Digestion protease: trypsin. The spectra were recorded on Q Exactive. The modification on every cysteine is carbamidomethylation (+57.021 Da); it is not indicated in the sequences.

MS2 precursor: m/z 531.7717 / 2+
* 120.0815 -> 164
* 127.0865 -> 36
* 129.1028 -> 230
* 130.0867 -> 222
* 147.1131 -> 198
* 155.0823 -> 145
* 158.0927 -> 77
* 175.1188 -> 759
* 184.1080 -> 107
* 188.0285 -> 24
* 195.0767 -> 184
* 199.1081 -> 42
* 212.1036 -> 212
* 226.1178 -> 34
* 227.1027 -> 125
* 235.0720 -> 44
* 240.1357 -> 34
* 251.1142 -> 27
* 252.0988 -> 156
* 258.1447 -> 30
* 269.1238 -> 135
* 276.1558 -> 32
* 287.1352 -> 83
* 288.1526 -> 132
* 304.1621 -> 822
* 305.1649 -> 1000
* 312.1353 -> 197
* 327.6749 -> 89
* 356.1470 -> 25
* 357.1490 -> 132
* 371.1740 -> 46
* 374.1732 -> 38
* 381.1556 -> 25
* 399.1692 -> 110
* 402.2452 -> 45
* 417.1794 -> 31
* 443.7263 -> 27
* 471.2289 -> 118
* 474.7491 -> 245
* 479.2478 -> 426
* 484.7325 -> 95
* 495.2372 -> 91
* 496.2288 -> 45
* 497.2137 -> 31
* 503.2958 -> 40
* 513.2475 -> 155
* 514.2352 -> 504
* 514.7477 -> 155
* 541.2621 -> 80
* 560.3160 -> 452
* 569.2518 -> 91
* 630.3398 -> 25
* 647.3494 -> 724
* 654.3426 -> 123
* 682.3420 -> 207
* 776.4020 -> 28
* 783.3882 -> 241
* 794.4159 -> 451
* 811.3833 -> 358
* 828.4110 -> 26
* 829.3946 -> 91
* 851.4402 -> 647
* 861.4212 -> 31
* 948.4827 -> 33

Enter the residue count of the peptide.
10 residues.

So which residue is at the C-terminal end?
R (arginine).

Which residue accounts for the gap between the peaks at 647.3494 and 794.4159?
The two peaks differ by 147.0665; this matches phenylalanine (F), residue mass 147.0684.

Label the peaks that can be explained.
ion	m/z
y1 +R	175.12
y3 +NL	402.25
y4 +T	503.30
y5 +G	560.32
y6 +S	647.35
y7 +F	794.42
y8 +G	851.44
y9 +P	948.48
y9²⁺	474.75
b2 +NP	212.10
b3 +G	269.12
y1-NH3	158.09
y7-H2O	776.40
b2-NH3	195.08
b3-H2O	251.11
b3-NH3	252.10
b4-NH3	399.17
a2	184.11
int. PG-CO	127.09
int. PG	155.08
Imm-F	120.08

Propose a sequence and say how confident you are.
{"NPGFSGTNLR": "almost certain, 99%"}

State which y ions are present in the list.
y1, y3, y4, y5, y6, y7, y8 and y9.

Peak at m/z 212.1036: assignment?
The peak at m/z 212.1036 is b2: the first 2 residues (NP), charge 1+.